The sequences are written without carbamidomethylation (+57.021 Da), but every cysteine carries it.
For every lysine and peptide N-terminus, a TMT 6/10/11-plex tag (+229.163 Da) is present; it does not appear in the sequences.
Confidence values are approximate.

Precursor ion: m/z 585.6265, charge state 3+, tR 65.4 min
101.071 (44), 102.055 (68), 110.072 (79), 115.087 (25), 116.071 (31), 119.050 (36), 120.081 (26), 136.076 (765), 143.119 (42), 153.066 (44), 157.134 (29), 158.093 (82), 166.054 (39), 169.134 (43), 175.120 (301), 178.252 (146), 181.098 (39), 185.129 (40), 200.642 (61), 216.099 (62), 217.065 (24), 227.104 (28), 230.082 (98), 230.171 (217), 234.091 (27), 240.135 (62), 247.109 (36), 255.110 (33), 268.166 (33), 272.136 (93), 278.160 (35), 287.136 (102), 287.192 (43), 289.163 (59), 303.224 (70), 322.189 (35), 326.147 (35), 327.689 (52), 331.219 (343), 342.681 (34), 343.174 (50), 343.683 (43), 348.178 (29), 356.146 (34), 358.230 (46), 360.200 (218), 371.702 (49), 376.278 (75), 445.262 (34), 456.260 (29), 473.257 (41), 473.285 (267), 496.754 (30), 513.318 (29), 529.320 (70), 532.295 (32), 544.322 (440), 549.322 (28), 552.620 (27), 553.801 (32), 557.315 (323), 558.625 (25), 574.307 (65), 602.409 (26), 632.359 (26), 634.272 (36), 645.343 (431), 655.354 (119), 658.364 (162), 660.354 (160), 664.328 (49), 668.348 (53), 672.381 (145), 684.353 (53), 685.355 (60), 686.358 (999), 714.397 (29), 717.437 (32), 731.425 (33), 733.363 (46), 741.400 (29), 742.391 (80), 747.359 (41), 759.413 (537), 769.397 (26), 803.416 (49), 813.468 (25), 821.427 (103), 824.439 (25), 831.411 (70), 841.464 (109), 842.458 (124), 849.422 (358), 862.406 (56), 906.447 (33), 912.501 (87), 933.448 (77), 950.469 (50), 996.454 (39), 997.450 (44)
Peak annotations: 101.071 (immonium Q), 102.055 (immonium E), 136.076 (immonium Y), 157.134 (internal AL-CO), 158.093 (y1-NH3), 175.120 (y1), 185.129 (internal AL), 216.099 (internal SQ), 227.104 (internal PE), 230.171 (cleaved tag), 272.136 (y2-NH3), 287.136 (internal SQA), 289.163 (y2), 303.224 (a1), 331.219 (b1), 343.174 (y3-NH3), 356.146 (internal PEE), 360.200 (y3), 456.260 (y4-NH3), 473.285 (y4), 529.320 (a3), 544.322 (y5), 557.315 (b3), 655.354 (y6-NH3), 658.364 (a4), 668.348 (b4-H2O), 672.381 (y6), 686.358 (b4), 741.400 (y7-H2O), 742.391 (y7-NH3), 759.413 (y7), 821.427 (a5), 831.411 (b5-H2O), 849.422 (b5), 906.447 (y8), 996.454 (b6), 997.450 (b6 M+1)
Best hit: TPEEYM(+15.99)SQALANR
Posterior probability: 99%
Other possibilities: none found
Mods: oxidation on M6
Calculated monoisotopic mass: 1753.8508 Da
Intensity explained: 66%
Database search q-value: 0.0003
Species: Desulfitobacterium hafniense
Observed mass: 1753.858 Da

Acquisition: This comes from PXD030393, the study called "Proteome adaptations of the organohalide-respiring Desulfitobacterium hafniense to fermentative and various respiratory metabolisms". The analysed material came from Desulfitobacterium hafniense DCB-2. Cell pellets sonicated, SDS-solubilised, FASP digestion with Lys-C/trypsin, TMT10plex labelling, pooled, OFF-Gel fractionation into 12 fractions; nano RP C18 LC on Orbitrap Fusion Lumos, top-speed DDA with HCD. Sample conditions: strain: DCB-2; material: cells; extract: OFF-Gel peptide fraction; fraction: 01. Proteins were proteolysed with trypsin. Fragmentation: HCD; instrument: Orbitrap Fusion Lumos.